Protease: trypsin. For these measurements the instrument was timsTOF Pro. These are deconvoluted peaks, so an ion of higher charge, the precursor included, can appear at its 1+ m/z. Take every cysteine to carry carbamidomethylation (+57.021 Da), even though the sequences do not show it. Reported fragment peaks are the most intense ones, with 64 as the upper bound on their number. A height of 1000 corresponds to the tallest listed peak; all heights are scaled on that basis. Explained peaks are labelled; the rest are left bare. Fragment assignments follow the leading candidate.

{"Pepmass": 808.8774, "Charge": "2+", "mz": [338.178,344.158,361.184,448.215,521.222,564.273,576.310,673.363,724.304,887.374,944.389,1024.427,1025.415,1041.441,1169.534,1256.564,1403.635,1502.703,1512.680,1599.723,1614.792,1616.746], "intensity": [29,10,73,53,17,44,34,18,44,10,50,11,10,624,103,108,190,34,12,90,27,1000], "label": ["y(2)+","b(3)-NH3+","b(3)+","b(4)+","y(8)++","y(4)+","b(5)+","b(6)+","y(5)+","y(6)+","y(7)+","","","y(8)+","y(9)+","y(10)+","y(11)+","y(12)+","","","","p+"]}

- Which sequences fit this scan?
  NVFSKPGYCPEYR, confident, 99%

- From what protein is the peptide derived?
  WAP four-disulfide core domain protein 15B (Wfdc15b, Q9JHY4), residues 28 to 40.

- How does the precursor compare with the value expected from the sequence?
  The expected m/z is 808.8799, making the error -3.1 ppm.

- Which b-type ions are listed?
  b3, b4, b5 and b6.

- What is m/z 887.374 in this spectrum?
  The m/z 887.374 peak is y(6)+, meaning the last 6 residues (YCPEYR), charge 1+.